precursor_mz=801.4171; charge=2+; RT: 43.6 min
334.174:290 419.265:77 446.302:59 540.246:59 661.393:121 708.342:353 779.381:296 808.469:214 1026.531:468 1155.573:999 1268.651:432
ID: YGLIEW(+31.99)FSQTVVK - 0.90
PTMs: dioxidation on W6
Chemical formula: C76H112N16O22
Calculated monoisotopic mass: 1600.8137 Da
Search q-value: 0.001
Precursor neutral mass: 1600.820 Da
Residues the ladder does not order: Y1-L3, S8-Q9, T10-K13
Labelled peaks:
* 334.174 = b3
* 446.302 = y4
* 661.393 = y6
* 808.469 = y7
* 1026.531 = y8
* 1155.573 = y9
* 1268.651 = y10

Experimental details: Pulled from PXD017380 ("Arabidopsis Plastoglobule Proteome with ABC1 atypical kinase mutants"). This one is from Arabidopsis thaliana. Experimental condition: strain: Col-0; time: 2.5 weeks growth; medium: soil, 16 hour photoperiod. Protease: trypsin. The instrument in this experiment was Q Exactive.